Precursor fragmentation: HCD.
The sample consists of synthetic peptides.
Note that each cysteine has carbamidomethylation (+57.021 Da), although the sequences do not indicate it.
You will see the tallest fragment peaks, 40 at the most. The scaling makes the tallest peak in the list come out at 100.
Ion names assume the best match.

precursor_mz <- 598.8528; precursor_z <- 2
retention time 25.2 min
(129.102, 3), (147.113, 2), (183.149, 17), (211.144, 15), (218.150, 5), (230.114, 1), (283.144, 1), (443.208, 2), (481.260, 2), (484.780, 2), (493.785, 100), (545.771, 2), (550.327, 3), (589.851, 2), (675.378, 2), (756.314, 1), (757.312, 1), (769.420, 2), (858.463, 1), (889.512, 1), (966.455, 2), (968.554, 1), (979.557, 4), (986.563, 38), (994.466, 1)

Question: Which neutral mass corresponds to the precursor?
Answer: Neutral mass = 2 × (m/z − 1.00728) = 1195.691 Da.

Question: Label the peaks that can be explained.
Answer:
* 147.113 = y1 +K
* 218.150 = y2 +A
* 675.378 = y6
* 889.512 = y8 +TL
* 986.563 = y9 +P
* 493.785 = y9 2+
* 550.327 = y10 2+ +I
* 211.144 = b2 +PI
* 979.557 = b9
* 129.102 = y1-H2O
* 968.554 = y9-H2O
* 484.780 = y9-H2O 2+
* 183.149 = a2
* 589.851 = p-H2O 2+

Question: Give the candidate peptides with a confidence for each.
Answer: PIPTLARTEAK - almost certain

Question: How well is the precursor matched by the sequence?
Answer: Calculation gives m/z 598.8535, hence an error of -1.2 ppm.